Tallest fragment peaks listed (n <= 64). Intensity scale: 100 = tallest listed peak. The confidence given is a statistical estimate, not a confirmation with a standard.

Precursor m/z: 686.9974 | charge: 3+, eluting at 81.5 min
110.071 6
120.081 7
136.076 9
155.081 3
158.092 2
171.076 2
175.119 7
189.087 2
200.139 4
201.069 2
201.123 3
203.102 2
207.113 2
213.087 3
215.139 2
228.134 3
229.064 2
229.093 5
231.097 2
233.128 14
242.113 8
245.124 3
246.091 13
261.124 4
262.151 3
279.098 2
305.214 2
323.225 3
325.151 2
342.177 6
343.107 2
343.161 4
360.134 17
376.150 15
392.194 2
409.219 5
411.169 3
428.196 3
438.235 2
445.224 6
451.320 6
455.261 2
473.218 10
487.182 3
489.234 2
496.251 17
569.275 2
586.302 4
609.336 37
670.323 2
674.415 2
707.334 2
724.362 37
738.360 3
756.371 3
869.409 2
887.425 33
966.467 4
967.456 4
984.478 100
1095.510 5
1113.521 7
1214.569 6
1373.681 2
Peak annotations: 120.081 is Imm-F; 136.076 is Imm-Y; 158.092 is y1-NH3; 171.076 is internal-TS-H2O; 175.119 is y1; 189.087 is internal-TS; 200.139 is internal-NI-CO; 201.123 is internal-LS; 203.102 is internal-TE-CO; 213.087 is internal-TE-H2O; 215.139 is internal-LT; 228.134 is internal-NI; 229.064 is b2-NH3; 229.093 is internal-NN; 231.097 is internal-TE; 233.128 is internal-PY-CO; 245.124 is y2-NH3; 246.091 is b2; 261.124 is internal-PY; 262.151 is y2; 279.098 is internal-YD; 342.177 is internal-NNI; 343.107 is b3-NH3; 360.134 is b3; 376.150 is internal-PYD; 392.194 is y3-NH3; 409.219 is y3; 445.224 is a4; 455.261 is internal-NNIL; 473.218 is b4; 489.234 is internal-PYDL; 496.251 is y4; 569.275 is b5-NH3; 586.302 is b5; 609.336 is y5; 670.323 is b6-NH3; 707.334 is y6-NH3; 724.362 is y6; 756.371 is b7-H2O; 869.409 is y7-H2O; 887.425 is y7; 966.467 is y8-H2O; 967.456 is y8-NH3; 984.478 is y8; 1095.510 is y9-H2O; 1113.521 is y9; 1214.569 is y10
Possible identities: {"MNNILTSATEPYDLSFSR": "confident, 99%"}
PTMs: none
Formula: C89H139N23O31S
Monoisotopic mass: 2057.9728 Da
Explained intensity: 89%
Bond coverage: 14 of 17
Order not fixed by the main ion series: M1-N2, T6-A8

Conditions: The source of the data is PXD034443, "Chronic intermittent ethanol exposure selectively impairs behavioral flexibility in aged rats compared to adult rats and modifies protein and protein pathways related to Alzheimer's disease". The sample originates from Rattus norvegicus. Sample details: material: hippocampus; time: young adult (8 weeks old at start); tmt mix: ethanol gavage and water gavage rats; fraction: 18. The protease used was trypsin. The mass spectrometer was Q Exactive HF.